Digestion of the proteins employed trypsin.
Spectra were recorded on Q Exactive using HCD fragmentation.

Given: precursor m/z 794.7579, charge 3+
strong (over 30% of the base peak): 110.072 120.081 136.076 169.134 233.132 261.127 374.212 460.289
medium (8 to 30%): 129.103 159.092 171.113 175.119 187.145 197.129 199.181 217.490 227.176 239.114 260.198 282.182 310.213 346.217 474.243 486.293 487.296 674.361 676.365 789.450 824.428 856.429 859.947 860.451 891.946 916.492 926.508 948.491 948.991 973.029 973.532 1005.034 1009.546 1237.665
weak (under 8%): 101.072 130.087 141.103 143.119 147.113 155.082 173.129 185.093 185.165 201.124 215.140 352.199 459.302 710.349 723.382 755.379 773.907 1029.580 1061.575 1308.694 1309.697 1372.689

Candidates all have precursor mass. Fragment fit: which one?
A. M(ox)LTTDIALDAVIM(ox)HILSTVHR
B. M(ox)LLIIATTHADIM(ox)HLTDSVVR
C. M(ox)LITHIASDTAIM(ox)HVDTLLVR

B fits best. Counting the matched b and y ions gives 3 for A, 15 for B and 5 for C.

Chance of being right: 0.99
Fragment ions: [(175.119, "y1"), (460.289, "y4"), (676.365, "y6"), (789.450, "y7"), (926.508, "y8"), (1372.689, "y12"), (755.379, "y13^2"), (856.429, "y15^2"), (891.946, "y16^2"), (948.491, "y17^2"), (1005.034, "y18^2"), (1061.575, "y19^2"), (261.127, "b2"), (374.212, "b3"), (487.296, "b4"), (1009.546, "y9-CH4SO"), (1237.665, "y11-CH4SO"), (1308.694, "y12-CH4SO"), (723.382, "y13-CH4SO^2"), (824.428, "y15-CH4SO^2"), (859.947, "y16-CH4SO^2"), (916.492, "y17-CH4SO^2"), (973.029, "y18-CH4SO^2"), (1029.580, "y19-CH4SO^2"), (197.129, "b2-CH4SO"), (310.213, "b3-CH4SO"), (233.132, "a2"), (346.217, "a3"), (459.302, "a4"), (187.145, "internal LT-CO"), (199.181, "internal LL-CO"), (215.140, "internal LT"), (227.176, "internal LL"), (239.114, "internal TH"), (352.199, "internal HLT"), (110.072, "imm. H"), (860.451, "y16-CH4SO^2 13C"), (948.991, "y17^2 13C"), (973.532, "y18-CH4SO^2 13C"), (1309.697, "y12-CH4SO 13C")]